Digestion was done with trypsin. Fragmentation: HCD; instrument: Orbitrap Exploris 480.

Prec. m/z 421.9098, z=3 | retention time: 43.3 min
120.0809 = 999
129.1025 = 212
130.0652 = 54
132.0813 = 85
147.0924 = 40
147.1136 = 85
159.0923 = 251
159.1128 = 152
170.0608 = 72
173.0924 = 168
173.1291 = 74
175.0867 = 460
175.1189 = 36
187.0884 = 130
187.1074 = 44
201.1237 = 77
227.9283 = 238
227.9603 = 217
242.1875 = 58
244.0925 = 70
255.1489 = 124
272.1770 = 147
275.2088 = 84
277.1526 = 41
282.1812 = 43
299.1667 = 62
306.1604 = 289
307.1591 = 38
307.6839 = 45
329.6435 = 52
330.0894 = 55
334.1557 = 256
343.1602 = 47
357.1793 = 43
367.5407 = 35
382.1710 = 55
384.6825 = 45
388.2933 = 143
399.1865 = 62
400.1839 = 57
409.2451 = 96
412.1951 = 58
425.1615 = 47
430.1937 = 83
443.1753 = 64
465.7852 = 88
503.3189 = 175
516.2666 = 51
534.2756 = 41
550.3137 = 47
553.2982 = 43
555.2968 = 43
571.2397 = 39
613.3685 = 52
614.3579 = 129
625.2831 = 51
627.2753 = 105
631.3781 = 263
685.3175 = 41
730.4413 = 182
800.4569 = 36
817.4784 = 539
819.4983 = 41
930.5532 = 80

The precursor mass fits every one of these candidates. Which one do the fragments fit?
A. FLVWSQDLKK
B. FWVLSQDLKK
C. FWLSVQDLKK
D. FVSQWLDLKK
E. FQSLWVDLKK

C fits best.

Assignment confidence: 99%
Identified fragments:
mz,ion
147.1136,y1
275.2088,y2
388.2933,y3
503.3189,y4
631.3781,y5
730.4413,y6
817.4784,y7
409.2451,y7++
930.5532,y8
465.7852,y8++
334.1557,b2
534.2756,b4
129.1025,y1-H2O
613.3685,y5-H2O
614.3579,y5-NH3
307.6839,y5-NH3++
800.4569,y7-NH3
550.3137,y9-NH3++
516.2666,b4-H2O
306.1604,a2
159.1128,int SV-CO
173.1291,int LS-CO
187.1074,int SV
201.1237,int LS
242.1875,int LK
244.0925,int QD
343.1602,int VQD
357.1793,int QDL
430.1937,int SVQD
120.0809,imm F
159.0923,imm W